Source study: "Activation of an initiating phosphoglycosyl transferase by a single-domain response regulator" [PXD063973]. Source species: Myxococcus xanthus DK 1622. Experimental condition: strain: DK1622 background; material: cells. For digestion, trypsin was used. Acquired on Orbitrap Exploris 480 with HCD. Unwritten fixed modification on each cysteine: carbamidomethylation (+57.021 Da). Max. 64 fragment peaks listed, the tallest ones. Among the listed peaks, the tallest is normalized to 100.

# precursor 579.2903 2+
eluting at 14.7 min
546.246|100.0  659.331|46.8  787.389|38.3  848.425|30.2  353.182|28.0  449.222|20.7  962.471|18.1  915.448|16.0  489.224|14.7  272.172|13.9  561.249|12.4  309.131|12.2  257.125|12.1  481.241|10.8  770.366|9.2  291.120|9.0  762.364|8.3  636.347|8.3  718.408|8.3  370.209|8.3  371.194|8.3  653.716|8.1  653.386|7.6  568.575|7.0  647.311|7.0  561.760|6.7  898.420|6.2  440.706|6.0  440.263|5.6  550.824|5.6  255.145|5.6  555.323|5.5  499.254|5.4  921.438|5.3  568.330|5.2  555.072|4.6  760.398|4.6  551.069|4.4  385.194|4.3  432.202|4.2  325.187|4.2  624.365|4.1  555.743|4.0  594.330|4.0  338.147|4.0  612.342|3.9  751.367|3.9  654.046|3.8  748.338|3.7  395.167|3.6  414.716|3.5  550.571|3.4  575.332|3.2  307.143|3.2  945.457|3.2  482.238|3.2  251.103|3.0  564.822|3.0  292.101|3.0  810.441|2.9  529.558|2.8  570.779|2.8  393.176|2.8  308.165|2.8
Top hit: ELQQLGGCPR [99%]
Mods: only the fixed ones; Monoisotopic mass: 1156.5659 Da; Mass error: +0.1 ppm; Cleavages seen: 7 of 9; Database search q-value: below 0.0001; Protein match: Uncharacterized protein (MXAN_4289, Q1D4F9); Protein positions: 343-352; Observed mass: 1156.566 Da
Marked peaks: y2-NH3 = 255.145, internal QQ = 257.125, y2 = 272.172, b3-H2O = 353.182, internal LQQ = 370.209, b3 = 371.194, y3 = 432.202, b4-H2O = 481.241, y4 = 489.224, b4 = 499.254, y5 = 546.246, precursor-NH3++ = 570.779, b5-H2O = 594.330, b5 = 612.342, y6 = 659.331, y7-NH3 = 770.366, y7 = 787.389, y8-NH3 = 898.420, y8 = 915.448
Likely co-fragmented peptide: GHNPDSNIFR (2+, m/z 578.78): b3 = 309.131, y5 = 636.347, y7 = 848.425, y8 = 962.471